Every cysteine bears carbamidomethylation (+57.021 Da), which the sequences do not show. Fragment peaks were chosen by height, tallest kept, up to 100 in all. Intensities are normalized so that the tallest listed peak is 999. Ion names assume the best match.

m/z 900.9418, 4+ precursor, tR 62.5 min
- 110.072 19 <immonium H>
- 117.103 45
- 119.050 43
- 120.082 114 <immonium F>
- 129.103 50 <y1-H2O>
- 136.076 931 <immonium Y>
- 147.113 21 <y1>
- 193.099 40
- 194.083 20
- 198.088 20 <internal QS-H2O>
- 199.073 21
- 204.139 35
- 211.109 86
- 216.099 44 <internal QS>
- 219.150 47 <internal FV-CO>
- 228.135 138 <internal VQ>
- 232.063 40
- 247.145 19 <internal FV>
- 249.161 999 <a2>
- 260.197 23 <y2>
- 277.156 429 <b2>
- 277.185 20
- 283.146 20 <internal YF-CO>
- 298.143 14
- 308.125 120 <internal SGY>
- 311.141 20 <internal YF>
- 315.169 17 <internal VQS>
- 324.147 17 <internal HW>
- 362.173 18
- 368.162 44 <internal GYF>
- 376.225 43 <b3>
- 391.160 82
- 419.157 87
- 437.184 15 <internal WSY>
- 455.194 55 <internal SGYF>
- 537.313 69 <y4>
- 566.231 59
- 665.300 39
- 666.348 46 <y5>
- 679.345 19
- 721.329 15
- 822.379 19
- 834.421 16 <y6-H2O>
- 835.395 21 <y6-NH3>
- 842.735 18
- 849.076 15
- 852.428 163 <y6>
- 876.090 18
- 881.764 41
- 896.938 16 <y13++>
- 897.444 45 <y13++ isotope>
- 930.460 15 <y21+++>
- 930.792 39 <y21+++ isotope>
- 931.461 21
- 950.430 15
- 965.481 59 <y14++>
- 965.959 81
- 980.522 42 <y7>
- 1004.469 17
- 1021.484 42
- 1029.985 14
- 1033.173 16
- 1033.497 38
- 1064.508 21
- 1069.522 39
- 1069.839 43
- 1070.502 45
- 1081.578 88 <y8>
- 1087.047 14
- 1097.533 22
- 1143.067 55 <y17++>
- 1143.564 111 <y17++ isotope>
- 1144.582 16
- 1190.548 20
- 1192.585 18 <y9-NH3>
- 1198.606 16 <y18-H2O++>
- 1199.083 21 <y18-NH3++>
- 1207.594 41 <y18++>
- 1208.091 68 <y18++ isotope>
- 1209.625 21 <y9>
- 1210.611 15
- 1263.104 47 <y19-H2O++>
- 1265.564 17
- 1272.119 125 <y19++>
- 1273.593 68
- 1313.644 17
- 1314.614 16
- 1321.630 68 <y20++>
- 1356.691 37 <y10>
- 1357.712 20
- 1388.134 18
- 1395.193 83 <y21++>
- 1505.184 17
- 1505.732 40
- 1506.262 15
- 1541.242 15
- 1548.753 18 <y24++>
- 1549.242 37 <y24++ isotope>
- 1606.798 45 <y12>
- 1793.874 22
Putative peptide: YIVQSGYFVEENLQHWSYFQTKWENYLK isolated at M+1
ID confidence: 0.90
Molecular formula: C172H235N39O47
Matched intensity: 75%
Cleavages seen: 20 of 27
Protein's organism: Homo sapiens
Order not shown by the fragments: Y1-I2, S5-Y7, N12-Q14, S17-Y18, N25-Y26

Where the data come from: The origin of the sample is Homo sapiens. Protein cleavage by trypsin. Ion dissociation was performed by HCD.